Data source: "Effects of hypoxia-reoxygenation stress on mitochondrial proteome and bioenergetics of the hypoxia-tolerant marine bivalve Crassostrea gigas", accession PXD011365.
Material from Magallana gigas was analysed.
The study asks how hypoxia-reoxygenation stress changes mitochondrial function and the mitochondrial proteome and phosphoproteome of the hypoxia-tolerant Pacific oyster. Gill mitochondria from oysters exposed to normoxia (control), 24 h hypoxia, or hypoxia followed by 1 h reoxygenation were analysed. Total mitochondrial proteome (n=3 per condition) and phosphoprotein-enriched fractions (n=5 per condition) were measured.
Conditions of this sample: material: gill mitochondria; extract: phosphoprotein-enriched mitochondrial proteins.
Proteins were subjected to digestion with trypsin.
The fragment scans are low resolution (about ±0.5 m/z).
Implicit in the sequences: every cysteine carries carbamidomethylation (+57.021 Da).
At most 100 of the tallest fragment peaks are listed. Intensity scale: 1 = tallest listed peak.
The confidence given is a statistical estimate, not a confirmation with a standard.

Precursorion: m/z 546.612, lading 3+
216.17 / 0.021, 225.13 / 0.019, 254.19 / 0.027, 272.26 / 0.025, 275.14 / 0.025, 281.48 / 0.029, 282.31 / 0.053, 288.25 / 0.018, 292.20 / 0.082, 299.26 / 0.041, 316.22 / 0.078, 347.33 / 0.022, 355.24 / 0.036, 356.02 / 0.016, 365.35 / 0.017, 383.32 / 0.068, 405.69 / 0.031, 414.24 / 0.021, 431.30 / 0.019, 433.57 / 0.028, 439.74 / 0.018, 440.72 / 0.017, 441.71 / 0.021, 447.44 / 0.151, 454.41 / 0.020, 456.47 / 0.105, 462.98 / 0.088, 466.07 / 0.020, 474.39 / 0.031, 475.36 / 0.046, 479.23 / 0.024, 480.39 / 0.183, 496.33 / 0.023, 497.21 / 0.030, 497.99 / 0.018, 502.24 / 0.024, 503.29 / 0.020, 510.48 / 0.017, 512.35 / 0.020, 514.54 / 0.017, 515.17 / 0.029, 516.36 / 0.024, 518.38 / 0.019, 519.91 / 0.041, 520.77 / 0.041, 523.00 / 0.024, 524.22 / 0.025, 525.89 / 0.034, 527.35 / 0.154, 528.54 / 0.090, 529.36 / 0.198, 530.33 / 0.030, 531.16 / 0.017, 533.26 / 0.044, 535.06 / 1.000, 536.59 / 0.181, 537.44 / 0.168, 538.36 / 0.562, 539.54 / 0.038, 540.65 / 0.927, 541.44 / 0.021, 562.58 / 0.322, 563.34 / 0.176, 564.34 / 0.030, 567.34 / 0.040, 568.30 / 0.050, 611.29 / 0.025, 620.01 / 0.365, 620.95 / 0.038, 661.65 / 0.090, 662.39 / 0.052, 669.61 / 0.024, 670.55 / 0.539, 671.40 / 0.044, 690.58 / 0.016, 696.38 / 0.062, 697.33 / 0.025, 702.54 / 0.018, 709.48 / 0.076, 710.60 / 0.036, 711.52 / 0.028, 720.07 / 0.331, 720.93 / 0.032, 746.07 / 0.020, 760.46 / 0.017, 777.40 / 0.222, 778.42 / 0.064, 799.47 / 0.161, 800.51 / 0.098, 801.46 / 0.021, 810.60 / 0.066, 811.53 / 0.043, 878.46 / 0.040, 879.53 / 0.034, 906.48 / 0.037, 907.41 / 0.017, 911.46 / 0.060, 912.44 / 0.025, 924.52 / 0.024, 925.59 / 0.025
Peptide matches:
- QAVTNAENTFSATKR (prob. 99%)
Mods: none; Elemental formula: C68H112N22O25; Monoisotopic mass: 1636.8169 Da
Annotation:
p-18^3	540.65
y12^2	670.55
y11^2	620.01
y13^2	720.07
y10^2 or y5	562.58
y13^3	480.39
y9^2	527.35
y12^3	447.44
b9-18^2	456.47
y8^2	462.98
y6	709.48
y4	475.36
b3	299.26
y6 13C	710.60
y8	924.52